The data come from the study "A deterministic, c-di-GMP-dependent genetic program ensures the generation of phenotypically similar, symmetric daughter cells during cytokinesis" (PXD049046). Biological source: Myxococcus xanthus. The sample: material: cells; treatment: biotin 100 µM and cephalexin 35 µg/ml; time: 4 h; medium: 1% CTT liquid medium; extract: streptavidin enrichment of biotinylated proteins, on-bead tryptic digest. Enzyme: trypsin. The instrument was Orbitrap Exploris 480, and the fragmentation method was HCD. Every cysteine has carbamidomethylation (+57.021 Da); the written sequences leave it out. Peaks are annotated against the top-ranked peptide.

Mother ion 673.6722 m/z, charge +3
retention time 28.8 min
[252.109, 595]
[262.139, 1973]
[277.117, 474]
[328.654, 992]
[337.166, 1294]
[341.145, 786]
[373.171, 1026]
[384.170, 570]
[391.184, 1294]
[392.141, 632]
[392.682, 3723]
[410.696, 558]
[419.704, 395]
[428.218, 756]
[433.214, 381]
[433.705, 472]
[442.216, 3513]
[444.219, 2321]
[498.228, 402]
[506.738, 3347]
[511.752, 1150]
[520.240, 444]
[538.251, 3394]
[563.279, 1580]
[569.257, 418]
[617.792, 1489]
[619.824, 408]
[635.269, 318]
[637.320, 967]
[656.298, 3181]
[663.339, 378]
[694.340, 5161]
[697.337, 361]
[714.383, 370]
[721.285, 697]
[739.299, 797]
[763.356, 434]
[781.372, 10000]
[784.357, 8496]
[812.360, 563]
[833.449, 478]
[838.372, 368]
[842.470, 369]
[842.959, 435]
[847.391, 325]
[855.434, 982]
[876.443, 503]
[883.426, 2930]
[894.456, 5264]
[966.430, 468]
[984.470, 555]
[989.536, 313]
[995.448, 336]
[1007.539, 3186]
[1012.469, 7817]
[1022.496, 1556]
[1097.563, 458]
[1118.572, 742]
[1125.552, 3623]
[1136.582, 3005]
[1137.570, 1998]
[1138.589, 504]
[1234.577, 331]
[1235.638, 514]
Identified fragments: y2 at 262.139, y3 at 391.184, y4 at 538.251, y5 at 637.320, y6 at 694.340, y7 at 781.372, y8 at 894.456, y9 at 1007.539, y10 at 1136.582, b4 at 444.219, b6 at 656.298, b6 2+ at 328.654, b7 at 784.357, b7 2+ at 392.682, b8 at 883.426, b8 2+ at 442.216, b9 at 1012.469, b9 2+ at 506.738, b10 at 1125.552, b10 2+ at 563.279, b11 2+ at 619.824, b12 2+ at 663.339, y3-H2O at 373.171, y4-H2O at 520.240, y7-H2O at 763.356, y8-H2O at 876.443, y9-H2O at 989.536, y10-H2O at 1118.572, b7-NH3 2+ at 384.170, b8-H2O 2+ at 433.214, b8-NH3 2+ at 433.705, b9-NH3 at 995.448, b9-NH3 2+ at 498.228, a8 at 855.434, a9 at 984.470, a10 at 1097.563, int FE at 277.117, int PDQ at 341.145, int PDQVE at 569.257
Sequence: ARSEPDQVEILSGVFEDK (confidence 50%); else ARSEPDQVELLSGVFEDK (confidence 50%)
Leucine and isoleucine cannot be told apart here.